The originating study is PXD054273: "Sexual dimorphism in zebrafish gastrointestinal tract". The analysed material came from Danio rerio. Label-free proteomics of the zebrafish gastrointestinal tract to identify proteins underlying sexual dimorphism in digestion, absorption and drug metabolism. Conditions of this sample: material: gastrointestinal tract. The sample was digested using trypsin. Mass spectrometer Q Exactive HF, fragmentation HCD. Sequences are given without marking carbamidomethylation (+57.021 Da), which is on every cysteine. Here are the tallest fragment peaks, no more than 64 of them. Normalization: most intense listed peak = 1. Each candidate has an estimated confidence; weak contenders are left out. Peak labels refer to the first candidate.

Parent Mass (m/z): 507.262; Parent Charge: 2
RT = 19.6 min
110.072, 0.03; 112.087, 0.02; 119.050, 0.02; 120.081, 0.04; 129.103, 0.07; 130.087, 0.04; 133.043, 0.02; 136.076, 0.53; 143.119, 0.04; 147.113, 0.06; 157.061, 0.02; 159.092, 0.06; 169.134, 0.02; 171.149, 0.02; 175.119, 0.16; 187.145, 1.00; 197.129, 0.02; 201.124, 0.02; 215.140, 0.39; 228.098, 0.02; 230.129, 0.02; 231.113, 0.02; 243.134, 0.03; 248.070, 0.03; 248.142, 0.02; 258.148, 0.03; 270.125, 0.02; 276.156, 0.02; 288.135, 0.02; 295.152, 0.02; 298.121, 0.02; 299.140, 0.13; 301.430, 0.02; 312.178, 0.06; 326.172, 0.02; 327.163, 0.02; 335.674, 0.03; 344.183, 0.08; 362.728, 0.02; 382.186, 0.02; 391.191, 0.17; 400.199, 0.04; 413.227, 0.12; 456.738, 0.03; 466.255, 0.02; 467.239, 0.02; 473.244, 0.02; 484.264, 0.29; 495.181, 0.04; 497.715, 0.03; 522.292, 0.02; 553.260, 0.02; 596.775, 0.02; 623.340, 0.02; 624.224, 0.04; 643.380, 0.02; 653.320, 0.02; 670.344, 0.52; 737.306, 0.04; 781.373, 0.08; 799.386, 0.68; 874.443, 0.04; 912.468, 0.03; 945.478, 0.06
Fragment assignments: 175.119 = y1, 312.178 = y2, 413.227 = y3, 484.264 = y4, 670.344 = y5, 335.674 = y5 2+, 799.386 = y6, 400.199 = y6 2+, 912.468 = y7, 456.738 = y7 2+, 215.140 = b2, 344.183 = b3, 295.152 = y2-NH3, 466.255 = y4-H2O, 467.239 = y4-NH3, 653.320 = y5-NH3, 327.163 = y5-NH3 2+, 781.373 = y6-H2O, 391.191 = y6-H2O 2+, 197.129 = b2-H2O, 326.172 = b3-H2O, 187.145 = a2, 243.134 = internal LE, 110.072 = imm H, 112.087 = imm R-NH3, 159.092 = imm W
Plausible peptides:
* TLEWATHR - 99%
Mods: none
Formula: C45H68N14O13
Monoisotopic mass: 1012.5090 Da
Intensity explained: 70%
Source protein: Glycerol-3-phosphate acyltransferase 3-like (agpat9l, A3KGT9)
Position in protein: 46-53
Protein's organism: Danio rerio
Order taken from the database: none
Probably mixed in: YYSCAGGHTFVEK, charge 3, m/z 506.89; its peaks: 147.113 = y1, 276.156 = y2, 522.292 = y4, 623.340 = y5, 874.443 = y8, 945.478 = y9